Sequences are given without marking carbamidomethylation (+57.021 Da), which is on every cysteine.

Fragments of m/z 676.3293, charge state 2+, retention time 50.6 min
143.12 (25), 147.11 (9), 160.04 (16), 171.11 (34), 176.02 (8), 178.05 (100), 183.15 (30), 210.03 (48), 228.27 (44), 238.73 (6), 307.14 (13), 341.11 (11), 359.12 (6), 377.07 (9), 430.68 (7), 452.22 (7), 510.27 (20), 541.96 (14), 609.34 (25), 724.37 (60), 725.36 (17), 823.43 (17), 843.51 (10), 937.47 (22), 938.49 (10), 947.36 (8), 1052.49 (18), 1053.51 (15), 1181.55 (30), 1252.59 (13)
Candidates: {"VAEDNVDVATRY": "very high"}
Formula: C57H90N16O22 | Backbone bonds with an ion: 8 of 11 | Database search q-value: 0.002 | Specificity: one end was not made by the enzyme | Order taken from the database: A9-Y12
Fragment annotation: y4 = 510.27 | y5 = 609.34 | y6 = 724.37 | y7 = 823.43 | y8 = 937.47 | y9 = 1052.49 | y10 = 1181.55 | y11 = 1252.59 | b2 = 171.11 | a2 = 143.12

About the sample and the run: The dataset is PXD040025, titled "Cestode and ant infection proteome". The sample was sourced from Temnothorax nylanderi. The peptides result from digestion with trypsin. MS/MS on Q Exactive HF, fragmentation by HCD.